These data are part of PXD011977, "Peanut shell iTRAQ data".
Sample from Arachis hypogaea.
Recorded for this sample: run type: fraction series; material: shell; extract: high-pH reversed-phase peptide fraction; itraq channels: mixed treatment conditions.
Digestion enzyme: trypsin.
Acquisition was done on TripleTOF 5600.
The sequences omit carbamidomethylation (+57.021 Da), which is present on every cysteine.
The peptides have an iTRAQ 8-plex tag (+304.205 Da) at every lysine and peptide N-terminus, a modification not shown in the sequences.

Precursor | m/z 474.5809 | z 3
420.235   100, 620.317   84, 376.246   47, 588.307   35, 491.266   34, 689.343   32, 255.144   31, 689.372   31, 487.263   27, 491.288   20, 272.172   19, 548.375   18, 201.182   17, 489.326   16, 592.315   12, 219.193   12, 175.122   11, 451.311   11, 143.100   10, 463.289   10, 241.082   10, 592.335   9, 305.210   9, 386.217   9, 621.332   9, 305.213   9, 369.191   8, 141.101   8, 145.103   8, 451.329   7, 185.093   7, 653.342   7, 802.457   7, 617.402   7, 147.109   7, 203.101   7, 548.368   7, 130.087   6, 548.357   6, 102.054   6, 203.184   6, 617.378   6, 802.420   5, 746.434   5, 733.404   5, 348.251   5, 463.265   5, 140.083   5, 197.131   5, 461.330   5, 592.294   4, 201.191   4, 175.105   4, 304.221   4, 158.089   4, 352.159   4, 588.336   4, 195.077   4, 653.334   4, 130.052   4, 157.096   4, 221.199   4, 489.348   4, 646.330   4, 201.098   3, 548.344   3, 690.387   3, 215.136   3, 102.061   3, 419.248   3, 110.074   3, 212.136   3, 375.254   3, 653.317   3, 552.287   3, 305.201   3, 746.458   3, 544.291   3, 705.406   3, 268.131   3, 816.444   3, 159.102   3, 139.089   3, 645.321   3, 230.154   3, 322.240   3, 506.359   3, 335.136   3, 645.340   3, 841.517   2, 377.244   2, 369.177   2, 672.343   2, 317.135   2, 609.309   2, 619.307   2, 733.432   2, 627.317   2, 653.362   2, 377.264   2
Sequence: DAEITTTNPR (99%)
Modified residues: only the fixed ones; Formula: C52[13C]7H100N17[15N]O22; Calculated mass: 1420.7465 Da; Cleavages seen: 8 of 9; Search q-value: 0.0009; Protein match: Alpha/beta hydrolase fold-3 domain-containing protein (Ahy_B10g102421, A0A444X1S9); Measured neutral mass: 1420.721 Da; Order not shown by the fragments: A2-E3
Peak assignments: 420.235 (b1), 620.317 (b3), 588.307 (y5), 255.144 (y2-NH3), 487.263 (y4), 272.172 (y2), 592.315 (a3), 175.122 (y1), 463.289 (a2), 386.217 (y3), 305.213 (tag ion), 369.191 (y3-NH3), 802.457 (y7), 102.054 (imm E), 733.404 (b4), 705.406 (a4), 816.444 (b5-H2O), 672.343 (y6-NH3)